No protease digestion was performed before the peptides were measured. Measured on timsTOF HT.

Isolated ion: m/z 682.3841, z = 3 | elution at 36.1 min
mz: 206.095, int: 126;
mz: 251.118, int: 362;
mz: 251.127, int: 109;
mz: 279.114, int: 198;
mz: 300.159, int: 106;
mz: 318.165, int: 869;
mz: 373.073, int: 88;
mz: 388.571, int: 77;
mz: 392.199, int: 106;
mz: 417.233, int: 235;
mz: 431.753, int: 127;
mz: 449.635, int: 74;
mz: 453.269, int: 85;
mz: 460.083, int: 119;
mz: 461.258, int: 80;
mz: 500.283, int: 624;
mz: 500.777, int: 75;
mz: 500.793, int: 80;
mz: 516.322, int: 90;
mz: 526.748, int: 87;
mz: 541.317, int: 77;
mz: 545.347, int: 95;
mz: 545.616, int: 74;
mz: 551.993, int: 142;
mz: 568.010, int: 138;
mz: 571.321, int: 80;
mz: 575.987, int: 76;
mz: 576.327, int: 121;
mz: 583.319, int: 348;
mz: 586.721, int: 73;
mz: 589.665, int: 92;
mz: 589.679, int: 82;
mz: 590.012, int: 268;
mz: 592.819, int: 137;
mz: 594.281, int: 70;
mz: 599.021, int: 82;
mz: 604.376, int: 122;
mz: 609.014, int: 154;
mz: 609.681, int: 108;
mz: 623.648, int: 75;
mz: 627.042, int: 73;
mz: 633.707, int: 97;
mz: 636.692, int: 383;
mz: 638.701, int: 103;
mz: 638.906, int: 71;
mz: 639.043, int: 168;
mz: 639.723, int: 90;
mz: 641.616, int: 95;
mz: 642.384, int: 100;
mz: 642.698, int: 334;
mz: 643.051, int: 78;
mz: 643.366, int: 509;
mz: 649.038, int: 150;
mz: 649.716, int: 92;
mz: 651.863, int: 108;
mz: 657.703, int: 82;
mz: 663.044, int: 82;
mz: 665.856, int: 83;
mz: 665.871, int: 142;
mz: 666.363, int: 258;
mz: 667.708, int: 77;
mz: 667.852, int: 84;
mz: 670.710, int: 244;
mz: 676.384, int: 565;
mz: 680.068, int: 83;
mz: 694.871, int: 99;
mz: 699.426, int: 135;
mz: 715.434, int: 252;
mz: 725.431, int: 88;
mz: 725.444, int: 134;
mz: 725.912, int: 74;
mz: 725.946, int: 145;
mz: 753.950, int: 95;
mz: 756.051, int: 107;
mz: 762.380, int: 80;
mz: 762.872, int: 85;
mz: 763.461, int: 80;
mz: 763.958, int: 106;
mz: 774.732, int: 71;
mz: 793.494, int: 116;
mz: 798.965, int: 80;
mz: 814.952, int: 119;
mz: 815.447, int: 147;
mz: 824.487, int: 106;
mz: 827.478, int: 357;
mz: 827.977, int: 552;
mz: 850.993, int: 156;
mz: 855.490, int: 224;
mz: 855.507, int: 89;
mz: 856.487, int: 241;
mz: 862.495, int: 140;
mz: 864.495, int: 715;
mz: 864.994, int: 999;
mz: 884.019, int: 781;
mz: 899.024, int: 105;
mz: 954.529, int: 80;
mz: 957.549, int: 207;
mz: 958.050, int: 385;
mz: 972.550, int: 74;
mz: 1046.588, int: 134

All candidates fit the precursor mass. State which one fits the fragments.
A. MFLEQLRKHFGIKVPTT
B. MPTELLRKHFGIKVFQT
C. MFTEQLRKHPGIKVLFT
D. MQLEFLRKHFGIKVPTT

The answer is MFLEQLRKHFGIKVPTT, option A.

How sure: firm
Explained peaks: 251.12 a2, 279.11 b2, 300.16 y3-H2O, 318.17 y3, 392.20 b3, 417.23 y4, 431.75 y8++, 500.28 y9++, 583.32 b9-H2O++, 589.68 y15+++, 638.70 y16+++, 642.38 y11++, 665.86 b10++, 676.38 precursor-H2O+++, 715.43 y7, 753.95 y13-H2O++, 762.38 b6, 814.95 b13++, 815.45 b13++ isotope, 827.48 y14++, 827.98 y14++ isotope, 855.49 b14-H2O++, 862.50 y8, 864.50 b14++, 864.99 b14++ isotope, 884.02 y15++, 954.53 b16-H2O++, 957.55 y16++, 958.05 y16++ isotope, 1046.59 b8